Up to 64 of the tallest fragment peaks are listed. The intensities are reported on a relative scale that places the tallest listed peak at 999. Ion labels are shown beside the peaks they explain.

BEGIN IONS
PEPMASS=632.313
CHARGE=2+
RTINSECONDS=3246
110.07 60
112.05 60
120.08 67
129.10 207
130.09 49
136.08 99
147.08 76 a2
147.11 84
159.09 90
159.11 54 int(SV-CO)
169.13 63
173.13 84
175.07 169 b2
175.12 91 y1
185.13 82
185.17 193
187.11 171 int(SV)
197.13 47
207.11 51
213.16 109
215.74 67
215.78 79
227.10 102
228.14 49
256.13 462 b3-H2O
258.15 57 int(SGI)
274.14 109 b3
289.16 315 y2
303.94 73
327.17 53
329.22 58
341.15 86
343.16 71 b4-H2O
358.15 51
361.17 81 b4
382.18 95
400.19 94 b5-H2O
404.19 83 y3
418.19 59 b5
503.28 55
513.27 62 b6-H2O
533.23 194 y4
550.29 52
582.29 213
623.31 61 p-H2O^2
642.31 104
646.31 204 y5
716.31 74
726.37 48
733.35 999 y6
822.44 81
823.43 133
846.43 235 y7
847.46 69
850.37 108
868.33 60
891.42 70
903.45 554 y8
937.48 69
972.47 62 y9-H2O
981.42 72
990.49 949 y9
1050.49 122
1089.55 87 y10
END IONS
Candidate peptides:
1. SSVSGISLEDNR (prob. 0.99)
Modifications: none | Backbone bonds with an ion: 10 of 11 | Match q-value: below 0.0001 | Observed mass: 1262.611 Da

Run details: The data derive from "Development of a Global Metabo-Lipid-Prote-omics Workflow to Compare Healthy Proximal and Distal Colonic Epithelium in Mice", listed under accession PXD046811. Sample organism: Mus musculus. Recorded for this sample: genotype: wild type; health: healthy. Protease: trypsin. Instrument used: Q Exactive HF-X. Fragmentation used: HCD.